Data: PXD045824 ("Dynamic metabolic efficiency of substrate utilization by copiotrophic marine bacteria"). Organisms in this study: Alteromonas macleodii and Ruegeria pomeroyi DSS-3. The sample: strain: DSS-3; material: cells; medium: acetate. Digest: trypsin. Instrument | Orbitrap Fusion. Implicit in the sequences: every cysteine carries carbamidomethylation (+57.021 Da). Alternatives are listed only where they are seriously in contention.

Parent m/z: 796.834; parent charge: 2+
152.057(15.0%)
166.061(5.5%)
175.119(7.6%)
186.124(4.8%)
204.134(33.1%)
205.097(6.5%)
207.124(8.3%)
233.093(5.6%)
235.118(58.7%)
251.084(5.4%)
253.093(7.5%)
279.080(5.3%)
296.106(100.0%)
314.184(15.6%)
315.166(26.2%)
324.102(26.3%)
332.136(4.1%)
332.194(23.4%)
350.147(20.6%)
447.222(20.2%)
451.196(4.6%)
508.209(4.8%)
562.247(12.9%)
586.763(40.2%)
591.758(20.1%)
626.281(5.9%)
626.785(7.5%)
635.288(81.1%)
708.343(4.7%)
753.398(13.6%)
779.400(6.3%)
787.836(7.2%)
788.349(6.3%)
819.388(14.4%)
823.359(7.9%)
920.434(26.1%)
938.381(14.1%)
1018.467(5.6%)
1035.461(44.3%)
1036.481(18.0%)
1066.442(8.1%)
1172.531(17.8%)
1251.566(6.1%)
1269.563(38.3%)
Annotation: y2 (204.134), y3 (332.194), y4 (447.222), y5 (562.247), y8 (819.388), y9 (920.434), y10 (1035.461), y11 (1172.531), y11^2 (586.763), y12 (1269.563), y12^2 (635.288), b2 (324.102), y2-H2O (186.124), y3-H2O (314.184), y3-NH3 (315.166), y12-H2O (1251.566), y12-H2O^2 (626.281), y12-NH3^2 (626.785), a2 (296.106), prec-H2O^2 (787.836), int(PH-CO) (207.124), int(PH) (235.118), int(HD) (253.093), int(PHD) (350.147), int(PHDT) (451.196)
Interpretation: CYPHDTGSIDDQGK - almost certain
PTMs: only the fixed ones | Molecular formula: C65H97N19O26S | Theoretical neutral mass: 1591.6573 Da | Explained intensity: 80% | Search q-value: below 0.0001 | Source protein: Histone deacetylase family protein (SPO3195, Q5LNK8) | Residues: 207-220 | Species: Ruegeria pomeroyi | Observed mass: 1591.653 Da | Order not shown by the fragments: C1-Y2, G7-I9, G13-K14